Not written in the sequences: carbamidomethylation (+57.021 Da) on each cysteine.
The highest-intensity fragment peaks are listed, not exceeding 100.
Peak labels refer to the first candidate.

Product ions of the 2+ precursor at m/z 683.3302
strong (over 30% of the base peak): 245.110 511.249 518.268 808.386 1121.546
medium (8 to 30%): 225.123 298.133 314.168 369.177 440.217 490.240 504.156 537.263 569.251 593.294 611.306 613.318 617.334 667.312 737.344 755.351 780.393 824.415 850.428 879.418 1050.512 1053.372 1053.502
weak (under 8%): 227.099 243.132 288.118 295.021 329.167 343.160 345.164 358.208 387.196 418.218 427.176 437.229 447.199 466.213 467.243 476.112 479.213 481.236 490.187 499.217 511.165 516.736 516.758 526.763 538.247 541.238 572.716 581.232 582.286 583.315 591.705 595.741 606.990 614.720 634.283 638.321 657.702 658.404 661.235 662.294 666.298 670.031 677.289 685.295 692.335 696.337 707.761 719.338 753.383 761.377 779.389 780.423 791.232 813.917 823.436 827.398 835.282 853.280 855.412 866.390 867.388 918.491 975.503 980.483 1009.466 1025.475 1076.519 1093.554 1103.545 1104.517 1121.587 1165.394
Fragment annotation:
| m/z | ion |
|---|---|
| 225.123 | b2-H2O |
| 227.099 | y2-H2O |
| 243.132 | b2 |
| 245.110 | y2 |
| 298.133 | y3-H2O |
| 314.168 | b3 |
| 343.160 | AAEA internal |
| 369.177 | y4-H2O |
| 511.249 | PAAEAA internal |
| 537.263 | PEAPAA internal |
| 569.251 | y6-H2O |
| 593.294 | b6-H2O |
| 611.306 | b6 |
| 737.344 | y8-H2O |
| 755.351 | y8 |
| 761.377 | b8-H2O |
| 779.389 | b8 |
| 808.386 | y9-H2O |
| 850.428 | b9 |
| 1050.512 | b11 |
| 1103.545 | b12-H2O |
| 1121.546 | b12 |
Best match: ELAPEAPAAEAAPE, probability 99%
Modifications: none; Precursor mass error: -0.1 ppm; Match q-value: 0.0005; Protein match: Small ribosomal subunit protein uS2 (rpsB, B8GWS3); Residues: 251-264; Precursor neutral mass: 1364.646 Da; Specificity: one end was not made by the enzyme

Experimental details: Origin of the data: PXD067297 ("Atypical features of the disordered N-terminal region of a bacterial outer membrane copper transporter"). The sample derives from Caulobacter vibrioides NA1000. Sample details: strain: NA1000; medium: PYE. The proteins were cleaved with trypsin. Recorded on timsTOF Pro.